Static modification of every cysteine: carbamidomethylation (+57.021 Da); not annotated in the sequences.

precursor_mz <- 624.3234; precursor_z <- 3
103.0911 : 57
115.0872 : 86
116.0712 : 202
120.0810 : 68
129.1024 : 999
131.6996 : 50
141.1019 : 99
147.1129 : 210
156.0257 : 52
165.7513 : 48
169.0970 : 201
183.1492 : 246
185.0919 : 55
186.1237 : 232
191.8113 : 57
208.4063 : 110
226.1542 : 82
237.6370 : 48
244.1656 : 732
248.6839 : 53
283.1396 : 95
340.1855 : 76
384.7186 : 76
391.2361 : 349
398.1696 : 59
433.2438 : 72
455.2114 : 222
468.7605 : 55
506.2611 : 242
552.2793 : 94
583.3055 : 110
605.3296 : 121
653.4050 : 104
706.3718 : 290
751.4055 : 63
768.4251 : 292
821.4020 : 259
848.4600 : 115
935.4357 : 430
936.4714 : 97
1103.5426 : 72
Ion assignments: 147.1129: y1; 244.1656: y2; 391.2361: y3; 506.2611: y4; 605.3296: y5; 706.3718: y6; 821.4020: y7; 935.4357: y8; 1103.5426: y10; 552.2793: y10²⁺; 186.1237: b2; 653.4050: b6; 768.4251: b7; 384.7186: b7²⁺; 433.2438: b8²⁺; 468.7605: b9²⁺; 583.3055: b11²⁺; 129.1024: y1-H2O; 226.1542: y2-H2O; 169.0970: b2-NH3; 751.4055: b7-NH3; 848.4600: b8-NH3; 283.1396: PAN internal; 340.1855: PIE internal; 398.1696: DPAN internal; 455.2114: PIED internal; 120.0810: imm. F
Suggested sequence: GKKPIEDPANDTVDFPK (very high, 99%)
Modified residues: none
Theoretical neutral mass: 1869.9472 Da
Bonds covered: 12 of 16
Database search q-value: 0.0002
Protein's organism: Homo sapiens

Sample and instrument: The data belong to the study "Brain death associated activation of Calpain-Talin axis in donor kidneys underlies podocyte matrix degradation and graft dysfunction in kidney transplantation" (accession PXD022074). organism=Homo sapiens. Experimental condition: run type: fraction series; material: kidney cortex biopsy, pooled; fraction: gel slice 08. Proteins were cut into peptides with trypsin. Instrument | Q Exactive HF.